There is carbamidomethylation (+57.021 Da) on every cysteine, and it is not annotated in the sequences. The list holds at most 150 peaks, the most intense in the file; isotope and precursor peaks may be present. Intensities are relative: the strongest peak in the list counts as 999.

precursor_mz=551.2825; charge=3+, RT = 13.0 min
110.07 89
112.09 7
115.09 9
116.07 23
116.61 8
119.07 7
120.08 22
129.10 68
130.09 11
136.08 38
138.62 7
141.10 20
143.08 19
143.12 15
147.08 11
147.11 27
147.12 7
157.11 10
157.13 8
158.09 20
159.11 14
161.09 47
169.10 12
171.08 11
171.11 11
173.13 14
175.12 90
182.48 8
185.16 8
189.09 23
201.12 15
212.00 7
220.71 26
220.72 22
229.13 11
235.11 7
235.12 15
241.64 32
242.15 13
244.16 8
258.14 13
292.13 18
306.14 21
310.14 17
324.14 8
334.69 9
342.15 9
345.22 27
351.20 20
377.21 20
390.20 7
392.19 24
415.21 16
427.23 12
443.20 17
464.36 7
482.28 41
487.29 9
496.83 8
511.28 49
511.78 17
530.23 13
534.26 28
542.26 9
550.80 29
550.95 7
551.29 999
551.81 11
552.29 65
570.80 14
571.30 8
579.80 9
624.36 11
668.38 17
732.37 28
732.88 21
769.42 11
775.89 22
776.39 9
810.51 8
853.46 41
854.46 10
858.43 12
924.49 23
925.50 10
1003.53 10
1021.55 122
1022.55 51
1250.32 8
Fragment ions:
* 175.12 = y1 +R
* 345.22 = y3 +AV
* 482.28 = y4 +H
* 241.64 = y4(2+)
* 668.38 = y6 +SV
* 334.69 = y6(2+)
* 853.46 = y9 +GGA
* 427.23 = y9(2+)
* 924.49 = y10 +A
* 1021.55 = y11 +P
* 511.28 = y11(2+)
* 579.80 = y12(2+) +H
* 732.37 = y15(2+) +TGF
* 775.89 = y16(2+) +S
* 189.09 = b2 +TS
* 157.11 = y1-18
* 158.09 = y1-17
* 1003.53 = y11-18
* 570.80 = y12-18(2+)
* 171.08 = b2-18
* 161.09 = a2
* 141.10 = internal PA-28
* 143.12 = internal AV-28
* 169.10 = internal PA
* 171.11 = internal AV
* 235.12 = internal HP
* 258.14 = internal ASV
* 306.14 = internal TGF
* 342.15 = internal GFH
* 443.20 = internal TGFH
* 110.07 = imm. H
* 112.09 = imm. R-17
* 120.08 = imm. F
* 511.78 = y11(2+) isotope
* 571.30 = y12-18(2+) isotope
* 732.88 = y15(2+) isotope
* 776.39 = y16(2+) isotope
* 854.46 = y9 isotope
* 925.50 = y10 isotope
* 1022.55 = y11 isotope
Best hit: TSTGFHPAGGASVHAVR (prob. 0.99)
Molecular formula: C71H110N24O22; Precursor error: +1.8 ppm; Explained intensity: 37%; Bond coverage: 10 of 16; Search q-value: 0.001; Observed mass: 1650.826 Da; Stretches of unproven order: T3-F5, G9-A11, S12-V13, A15-V16

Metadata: Experimental condition: organism: Homo sapiens; material: ancient dental calculus; protein fraction: insoluble (GuHCl). The proteins had been digested by trypsin.